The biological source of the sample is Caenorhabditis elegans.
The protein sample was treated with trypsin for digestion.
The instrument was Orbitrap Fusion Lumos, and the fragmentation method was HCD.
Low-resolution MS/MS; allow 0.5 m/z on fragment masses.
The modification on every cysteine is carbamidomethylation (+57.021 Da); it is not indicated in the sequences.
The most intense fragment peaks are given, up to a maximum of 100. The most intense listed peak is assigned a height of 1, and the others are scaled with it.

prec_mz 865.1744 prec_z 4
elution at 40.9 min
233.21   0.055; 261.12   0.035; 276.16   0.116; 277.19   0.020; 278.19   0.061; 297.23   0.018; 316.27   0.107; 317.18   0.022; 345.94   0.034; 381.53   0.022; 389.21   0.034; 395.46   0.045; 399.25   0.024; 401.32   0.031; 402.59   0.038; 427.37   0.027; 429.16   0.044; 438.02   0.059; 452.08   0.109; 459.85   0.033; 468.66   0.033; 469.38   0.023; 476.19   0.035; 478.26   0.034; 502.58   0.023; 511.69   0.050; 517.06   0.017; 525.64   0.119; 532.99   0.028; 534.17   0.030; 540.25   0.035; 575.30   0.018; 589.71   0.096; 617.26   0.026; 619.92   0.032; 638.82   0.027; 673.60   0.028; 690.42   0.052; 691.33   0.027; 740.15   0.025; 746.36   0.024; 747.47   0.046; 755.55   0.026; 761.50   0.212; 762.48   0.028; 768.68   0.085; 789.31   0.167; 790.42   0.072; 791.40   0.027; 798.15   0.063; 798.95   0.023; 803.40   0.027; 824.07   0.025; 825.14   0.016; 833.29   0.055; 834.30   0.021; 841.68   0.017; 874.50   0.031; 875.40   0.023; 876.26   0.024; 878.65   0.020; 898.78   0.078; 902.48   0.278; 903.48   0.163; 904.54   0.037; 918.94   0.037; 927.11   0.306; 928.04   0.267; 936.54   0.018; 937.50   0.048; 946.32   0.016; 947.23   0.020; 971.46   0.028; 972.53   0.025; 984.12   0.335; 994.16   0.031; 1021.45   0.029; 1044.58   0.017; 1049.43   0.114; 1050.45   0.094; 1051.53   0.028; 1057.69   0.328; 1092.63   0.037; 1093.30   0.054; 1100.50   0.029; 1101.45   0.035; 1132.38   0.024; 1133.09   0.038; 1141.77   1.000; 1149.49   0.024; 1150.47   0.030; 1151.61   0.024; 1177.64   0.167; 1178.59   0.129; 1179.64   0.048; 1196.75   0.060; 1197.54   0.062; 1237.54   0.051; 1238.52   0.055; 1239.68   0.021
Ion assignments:
927.11,y17^2+
902.48,b7
761.50,y21^3+ or a6
1177.64,b9
789.31,b6
903.48,b7 isotope
1178.59,b9 isotope
525.64,b8^2+
276.16,a2
1049.43,b8
452.08,b7^2+
589.71,b9^2+
1050.45,b8 isotope
768.68,y14^2+
790.42,b6 isotope
278.19,y2
690.42,b5
1237.54,y10
1092.63,y20^2+
261.12,y2-NH3
478.26,y4
1100.50,y9
971.46,y8
691.33,b5 isotope
Matches:
* FRCPEVLFQPAFIGMEGAGIHETTYQSIMK (very strong, 99%)
Modifications: only the fixed ones | Monoisotopic mass: 3456.6669 Da | Bonds covered: 13 of 29 | From protein: Actin (act-5, O45815) | Protein positions: 255-284 | Taxon: Caenorhabditis elegans | Residues whose order the peaks leave open: F1-E5, A11-I13, G14-E16, G17-I20, T23-Q26, S27-I28, M29-K30